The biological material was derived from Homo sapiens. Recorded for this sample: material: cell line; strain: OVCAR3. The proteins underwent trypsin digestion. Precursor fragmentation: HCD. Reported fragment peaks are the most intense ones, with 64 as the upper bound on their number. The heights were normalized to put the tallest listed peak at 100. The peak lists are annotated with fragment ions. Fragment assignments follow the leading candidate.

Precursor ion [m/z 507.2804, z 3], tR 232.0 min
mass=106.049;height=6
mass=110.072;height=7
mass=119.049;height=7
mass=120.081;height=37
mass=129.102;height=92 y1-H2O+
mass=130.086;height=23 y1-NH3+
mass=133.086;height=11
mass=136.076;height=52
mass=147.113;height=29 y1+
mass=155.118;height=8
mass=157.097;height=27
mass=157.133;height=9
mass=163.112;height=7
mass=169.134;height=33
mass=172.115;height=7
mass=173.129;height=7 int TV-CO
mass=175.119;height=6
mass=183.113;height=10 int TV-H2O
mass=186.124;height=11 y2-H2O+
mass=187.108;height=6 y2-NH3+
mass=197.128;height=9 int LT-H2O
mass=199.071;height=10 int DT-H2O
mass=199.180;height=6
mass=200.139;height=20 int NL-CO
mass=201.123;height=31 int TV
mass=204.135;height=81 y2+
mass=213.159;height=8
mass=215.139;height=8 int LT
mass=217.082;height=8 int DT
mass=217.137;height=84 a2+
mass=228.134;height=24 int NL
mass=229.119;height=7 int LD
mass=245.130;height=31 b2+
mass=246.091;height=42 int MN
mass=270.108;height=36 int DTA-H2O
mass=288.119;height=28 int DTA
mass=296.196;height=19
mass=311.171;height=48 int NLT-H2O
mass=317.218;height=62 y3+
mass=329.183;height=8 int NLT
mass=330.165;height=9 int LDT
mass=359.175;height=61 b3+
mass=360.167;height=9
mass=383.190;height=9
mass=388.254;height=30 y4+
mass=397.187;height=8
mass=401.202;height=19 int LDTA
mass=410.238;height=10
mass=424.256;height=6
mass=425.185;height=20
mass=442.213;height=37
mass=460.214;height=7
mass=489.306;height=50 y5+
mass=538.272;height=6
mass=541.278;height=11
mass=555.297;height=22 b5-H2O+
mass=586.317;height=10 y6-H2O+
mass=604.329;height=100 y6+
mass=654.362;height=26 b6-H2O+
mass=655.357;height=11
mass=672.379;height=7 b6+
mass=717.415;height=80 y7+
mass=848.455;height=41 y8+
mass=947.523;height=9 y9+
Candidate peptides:
* IMNLTVMLDTALGK - 0.99
Theoretical neutral mass: 1518.8150 Da | Bond coverage: 11 of 13 | Source protein: NudC domain-containing protein 1 (NUDCD1, Q96RS6) | Protein's organism: Homo sapiens | Precursor neutral mass: 1518.819 Da